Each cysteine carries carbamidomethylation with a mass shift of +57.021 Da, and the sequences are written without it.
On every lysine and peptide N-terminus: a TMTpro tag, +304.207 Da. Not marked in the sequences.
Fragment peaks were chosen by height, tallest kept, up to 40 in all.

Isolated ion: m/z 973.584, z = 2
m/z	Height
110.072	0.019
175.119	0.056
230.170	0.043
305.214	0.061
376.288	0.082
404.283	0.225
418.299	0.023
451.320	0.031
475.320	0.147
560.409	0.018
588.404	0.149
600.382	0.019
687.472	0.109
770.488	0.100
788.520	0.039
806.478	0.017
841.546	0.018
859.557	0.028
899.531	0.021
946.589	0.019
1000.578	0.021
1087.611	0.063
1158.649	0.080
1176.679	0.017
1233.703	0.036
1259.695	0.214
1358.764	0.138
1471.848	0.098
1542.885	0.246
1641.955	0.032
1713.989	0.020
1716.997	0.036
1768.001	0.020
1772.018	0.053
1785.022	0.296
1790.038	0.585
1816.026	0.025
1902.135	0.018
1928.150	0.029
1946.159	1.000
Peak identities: y1 +R = 175.119, y6 = 600.382, y8 +GI = 770.488, y9 +E = 899.531, y10 +T = 1000.578, y11 +S = 1087.611, y12 +A = 1158.649, y13 +T = 1259.695, y14 +V = 1358.764, y15 +L = 1471.848, y16 +A = 1542.885, b1 +V = 404.283, b2 +A = 475.320, b3 +L = 588.404, b4 +V = 687.472, b5 +T = 788.520, b6 +A = 859.557, b7 +S = 946.589, b9 +TE = 1176.679, b10 +G = 1233.703, b6-H2O = 841.546, a1 = 376.288, a3 = 560.409, p = 1946.159, whole tag = 305.214
Best hit: VALVTASTEGIGLAIAR
Confidence: confident, 99%
Next best: none in contention
Elemental formula: C80[13C]7H153N21[15N]2O26
Calculated mass: 1945.1533 Da
Bonds covered: 12 of 16
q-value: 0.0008
From protein: Dehydrogenase/reductase SDR family member 4-like (LOC103056418, A0A9F2WG44)
Precursor neutral mass: 1945.153 Da
Specificity: one end was not made by the enzyme

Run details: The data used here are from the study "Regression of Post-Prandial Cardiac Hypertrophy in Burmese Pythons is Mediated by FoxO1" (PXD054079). The sample under study is from Python bivittatus. The sample: material: heart ventricle tissue; mixed: pooled feeding timepoints (TMT multiplex). The proteins were cleaved with trypsin. MS used: Q Exactive HF-X. These are deconvoluted peaks, so an ion of higher charge, the precursor included, can appear at its 1+ m/z.